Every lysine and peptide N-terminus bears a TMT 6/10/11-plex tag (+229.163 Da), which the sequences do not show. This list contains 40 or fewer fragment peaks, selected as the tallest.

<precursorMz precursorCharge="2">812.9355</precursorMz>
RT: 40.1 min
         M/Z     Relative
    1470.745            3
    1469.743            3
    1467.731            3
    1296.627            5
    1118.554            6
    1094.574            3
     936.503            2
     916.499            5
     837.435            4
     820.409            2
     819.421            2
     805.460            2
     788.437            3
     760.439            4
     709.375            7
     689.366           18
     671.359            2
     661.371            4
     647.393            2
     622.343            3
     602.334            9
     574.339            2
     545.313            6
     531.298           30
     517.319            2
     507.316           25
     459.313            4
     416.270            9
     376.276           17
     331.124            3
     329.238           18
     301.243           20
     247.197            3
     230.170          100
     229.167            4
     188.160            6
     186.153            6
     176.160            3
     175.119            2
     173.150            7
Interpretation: VSDASVQSDMK
How sure: secure
Alternatives: -
Modifications: only the fixed ones
Elemental formula: C62[13C]8H119N15[15N]2O24S
Mass error: +1.3 ppm
Intensity explained: 84%
Cleavages seen: 10 of 10
Stretches of unproven order: none
Fragment ions: intact tag at 230.170 | a1 at 301.243 | b1 at 329.238 | int QSD at 331.124 | y1 at 376.276 | b2 at 416.270 | y2 at 507.316 | b3 at 531.298 | a4 at 574.339 | b4 at 602.334 | y3 at 622.343 | a5 at 661.371 | b5-18 at 671.359 | b5 at 689.366 | y4 at 709.375 | a6 at 760.439 | b6 at 788.437 | y5-18 at 819.421 | y5-17 at 820.409 | y5 at 837.435 | b7 at 916.499 | y6 at 936.503 | y8 at 1094.574 | b9 at 1118.554 | y10 at 1296.627

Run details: The sample was obtained from Lathyrus oleraceus subsp. oleraceus. Conditions of this sample: material: seed protein isolate. Enzyme: trypsin. MS2 spectra: HCD, acquired on Q Exactive.